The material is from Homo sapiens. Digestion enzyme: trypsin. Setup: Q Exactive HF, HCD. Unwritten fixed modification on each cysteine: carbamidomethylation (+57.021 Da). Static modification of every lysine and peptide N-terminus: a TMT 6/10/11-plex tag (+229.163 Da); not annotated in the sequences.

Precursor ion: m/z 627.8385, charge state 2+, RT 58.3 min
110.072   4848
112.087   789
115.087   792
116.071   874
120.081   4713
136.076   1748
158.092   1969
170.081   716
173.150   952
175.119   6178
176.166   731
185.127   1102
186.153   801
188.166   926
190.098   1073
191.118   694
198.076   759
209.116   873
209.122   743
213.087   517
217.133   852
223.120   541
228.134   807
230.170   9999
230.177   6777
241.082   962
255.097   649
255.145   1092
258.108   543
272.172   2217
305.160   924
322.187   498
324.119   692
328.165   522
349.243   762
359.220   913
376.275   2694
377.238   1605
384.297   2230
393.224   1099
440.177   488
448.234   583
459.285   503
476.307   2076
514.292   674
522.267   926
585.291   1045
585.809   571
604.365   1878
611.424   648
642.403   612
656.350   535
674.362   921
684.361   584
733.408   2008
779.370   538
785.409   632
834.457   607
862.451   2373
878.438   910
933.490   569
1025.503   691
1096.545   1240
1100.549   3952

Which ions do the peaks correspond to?
175.119 y1; 322.187 y2; 393.224 y3; 522.267 y4; 779.370 y6; 878.438 y7; 377.238 b1; 476.307 b2; 604.365 b3; 733.408 b4; 862.451 b5; 933.490 b6; 158.092 y1-NH3; 305.160 y2-NH3; 349.243 a1; 834.457 a5; 112.087 immonium R-NH3; 120.081 immonium F; 230.170 whole tag

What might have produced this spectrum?
FVQEEAFR
Confidence: 0.99
Close rivals: -

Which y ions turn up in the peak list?
y1, y2, y3, y4, y6 and y7.

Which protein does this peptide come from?
Centrosomal protein of 97 kDa (CEP97, Q8IW35), residues 619 to 626.

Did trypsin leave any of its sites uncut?
Count: 0.